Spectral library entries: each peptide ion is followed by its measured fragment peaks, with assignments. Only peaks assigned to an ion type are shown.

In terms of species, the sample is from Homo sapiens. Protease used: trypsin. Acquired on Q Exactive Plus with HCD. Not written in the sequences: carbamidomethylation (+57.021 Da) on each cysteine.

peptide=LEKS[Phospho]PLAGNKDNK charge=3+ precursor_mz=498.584
129.102 999 y1-H2O
130.086 156 y1-NH3
147.113 200 y1
215.138 359 a2
243.134 47 b2
244.129 129 y2-NH3
261.156 316 y2
373.693 57 y7++
376.181 127 y3
440.250 62 b4-H3PO4
504.271 57 y4
513.270 126 y10-H3PO4++
675.336 215 y6
729.358 59 y7-NH3
746.376 257 y7
956.505 124 y9
Chance of being right: 99%